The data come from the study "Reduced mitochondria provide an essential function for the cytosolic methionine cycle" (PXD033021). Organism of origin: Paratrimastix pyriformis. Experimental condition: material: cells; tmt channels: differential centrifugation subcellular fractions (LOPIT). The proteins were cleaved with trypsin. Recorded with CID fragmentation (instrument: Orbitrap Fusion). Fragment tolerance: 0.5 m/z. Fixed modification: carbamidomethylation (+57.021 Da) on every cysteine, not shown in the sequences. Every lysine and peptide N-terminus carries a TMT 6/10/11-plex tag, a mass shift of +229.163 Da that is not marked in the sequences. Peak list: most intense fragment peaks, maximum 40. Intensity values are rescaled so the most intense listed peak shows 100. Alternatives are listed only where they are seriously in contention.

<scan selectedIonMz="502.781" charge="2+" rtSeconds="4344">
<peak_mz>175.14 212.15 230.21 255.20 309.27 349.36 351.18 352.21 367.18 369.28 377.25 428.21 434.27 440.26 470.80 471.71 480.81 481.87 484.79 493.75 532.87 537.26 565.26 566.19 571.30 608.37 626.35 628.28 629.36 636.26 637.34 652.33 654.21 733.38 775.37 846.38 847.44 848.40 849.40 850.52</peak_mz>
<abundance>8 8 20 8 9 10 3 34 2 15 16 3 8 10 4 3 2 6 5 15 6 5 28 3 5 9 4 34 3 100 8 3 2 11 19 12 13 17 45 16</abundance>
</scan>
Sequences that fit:
1) FGMAPPR, 99%
PTMs: only the fixed ones
Elemental formula: C43[13C]4H74N11[15N]O10S
Calculated mass: 1003.5476 Da
Matched intensity: 63%
Bonds covered: 6 of 6
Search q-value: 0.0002
From protein: Cell division control protein 48 E (PAPYR_6990, A0ABQ8UE22)
Position in protein: 572-578
Protein's organism: Paratrimastix pyriformis
Assignments: 175.14 [y1], 255.20 [y2-NH3], 349.36 [a1], 351.18 [y3-H2O], 352.21 [y3-NH3], 369.28 [y3], 377.25 [b1], 434.27 [b2], 440.26 [y4], 493.75 [precursor-H2O^2+], 537.26 [a3], 565.26 [b3], 566.19 [b3 isotope], 571.30 [y5], 608.37 [a4], 628.28 [y6], 629.36 [y6 isotope], 636.26 [b4], 637.34 [b4 isotope], 733.38 [b5]